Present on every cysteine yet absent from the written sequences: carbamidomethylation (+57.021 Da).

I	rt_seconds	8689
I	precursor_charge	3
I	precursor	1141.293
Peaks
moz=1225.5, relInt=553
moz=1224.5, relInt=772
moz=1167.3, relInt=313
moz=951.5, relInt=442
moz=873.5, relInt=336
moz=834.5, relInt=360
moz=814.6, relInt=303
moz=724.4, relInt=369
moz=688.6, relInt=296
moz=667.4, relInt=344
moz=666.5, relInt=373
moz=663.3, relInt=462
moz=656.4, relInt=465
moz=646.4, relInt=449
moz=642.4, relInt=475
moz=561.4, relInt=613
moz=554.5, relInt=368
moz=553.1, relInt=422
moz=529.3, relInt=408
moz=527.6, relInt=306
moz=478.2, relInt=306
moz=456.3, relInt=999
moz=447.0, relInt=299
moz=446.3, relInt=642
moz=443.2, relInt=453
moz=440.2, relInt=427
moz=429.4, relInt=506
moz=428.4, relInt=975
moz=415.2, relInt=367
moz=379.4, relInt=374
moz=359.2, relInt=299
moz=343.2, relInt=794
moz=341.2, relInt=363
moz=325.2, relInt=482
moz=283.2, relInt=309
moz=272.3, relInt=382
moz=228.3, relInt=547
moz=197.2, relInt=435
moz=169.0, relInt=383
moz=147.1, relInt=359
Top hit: AITGLPLPAPVVNAPSVM[+15.9949]INLIGSELNYDWLK
Confidence: good, 90%
PTMs: oxidation on M18
Chemical formula: C158H253N37O45S
Calculated mass: 3420.8367 Da
Measured neutral mass: 3420.857 Da
Peak assignments: 147.1 = y1, 325.2 = b4-H2O, 343.2 = b4, 446.3 = y3, 456.3 = b5, 561.4 = y4, 666.5 = b7, 724.4 = y5, 834.5 = b9, 951.5 = y7, 1224.5 = y10, 1225.5 = y10 isotope

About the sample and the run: Sample conditions: organism: Salmonella enterica serovar Typhimurium; material: cells; medium: M9CA medium with glucose. Proteins were digested with trypsin. Measurements were performed with Orbitrap Fusion Lumos as the instrument. Fragment m/z values are accurate only to about 0.5.